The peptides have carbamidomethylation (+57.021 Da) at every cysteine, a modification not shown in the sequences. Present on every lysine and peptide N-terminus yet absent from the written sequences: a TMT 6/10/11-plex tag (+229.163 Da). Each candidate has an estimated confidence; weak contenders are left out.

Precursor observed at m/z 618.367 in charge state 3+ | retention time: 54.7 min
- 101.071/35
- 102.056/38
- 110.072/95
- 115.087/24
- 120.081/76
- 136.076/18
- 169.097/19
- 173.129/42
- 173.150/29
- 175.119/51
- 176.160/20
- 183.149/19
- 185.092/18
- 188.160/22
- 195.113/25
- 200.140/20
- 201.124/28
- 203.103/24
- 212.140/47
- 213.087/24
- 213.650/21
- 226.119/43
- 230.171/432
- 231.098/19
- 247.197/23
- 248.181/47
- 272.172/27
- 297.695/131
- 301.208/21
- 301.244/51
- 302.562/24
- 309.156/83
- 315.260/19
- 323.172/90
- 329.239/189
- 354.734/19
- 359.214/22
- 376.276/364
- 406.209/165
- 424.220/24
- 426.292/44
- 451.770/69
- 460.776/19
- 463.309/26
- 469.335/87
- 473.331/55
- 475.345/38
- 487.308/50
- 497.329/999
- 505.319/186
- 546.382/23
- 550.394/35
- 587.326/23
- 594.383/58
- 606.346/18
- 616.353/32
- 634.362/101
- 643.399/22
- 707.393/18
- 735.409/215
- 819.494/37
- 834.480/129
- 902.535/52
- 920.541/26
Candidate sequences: {"VPAPPQTVVTEEK": "firm"}
Modified residues: only the fixed ones; Share of listed intensity explained: 71%; Cleavages seen: 11 of 12; Source protein: Titin (Ttn, A2ASS6); Residues: 11510-11522; Protein's organism: Mus musculus; Stretches of unproven order: P5-Q6
Peak labels:
- 101.071/35 = immonium Q
- 102.056/38 = immonium E
- 110.072/95 = ?
- 115.087/24 = ?
- 120.081/76 = ?
- 136.076/18 = ?
- 169.097/19 = int PA
- 173.129/42 = int TV-CO
- 173.150/29 = ?
- 175.119/51 = ?
- 176.160/20 = ?
- 183.149/19 = ?
- 185.092/18 = ?
- 188.160/22 = ?
- 195.113/25 = int PP
- 200.140/20 = ?
- 201.124/28 = int TV
- 203.103/24 = int TE-CO
- 212.140/47 = ?
- 213.087/24 = int TE-H2O
- 213.650/21 = ?
- 226.119/43 = int PQ
- 230.171/432 = cleaved tag
- 231.098/19 = int TE
- 247.197/23 = ?
- 248.181/47 = ?
- 272.172/27 = ?
- 297.695/131 = ?
- 301.208/21 = ?
- 301.244/51 = a1
- 302.562/24 = ?
- 309.156/83 = ?
- 315.260/19 = ?
- 323.172/90 = int PPQ
- 329.239/189 = b1
- 354.734/19 = ?
- 359.214/22 = ?
- 376.276/364 = y1
- 406.209/165 = ?
- 424.220/24 = int PPQT
- 426.292/44 = b2
- 451.770/69 = ?
- 460.776/19 = ?
- 463.309/26 = ?
- 469.335/87 = a3
- 473.331/55 = ?
- 475.345/38 = ?
- 487.308/50 = y2-H2O
- 497.329/999 = b3
- 505.319/186 = y2
- 546.382/23 = ?
- 550.394/35 = ?
- 587.326/23 = ?
- 594.383/58 = b4
- 606.346/18 = ?
- 616.353/32 = y3-H2O
- 634.362/101 = y3
- 643.399/22 = ?
- 707.393/18 = ?
- 735.409/215 = y4
- 819.494/37 = b6
- 834.480/129 = y5
- 902.535/52 = b7-H2O
- 920.541/26 = b7

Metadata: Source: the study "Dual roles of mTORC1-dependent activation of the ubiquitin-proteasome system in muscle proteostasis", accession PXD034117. The sample was sourced from Mus musculus. Sample conditions: material: skeletal muscle. Peptides were produced with trypsin as the protease. Recorded on Q Exactive HF.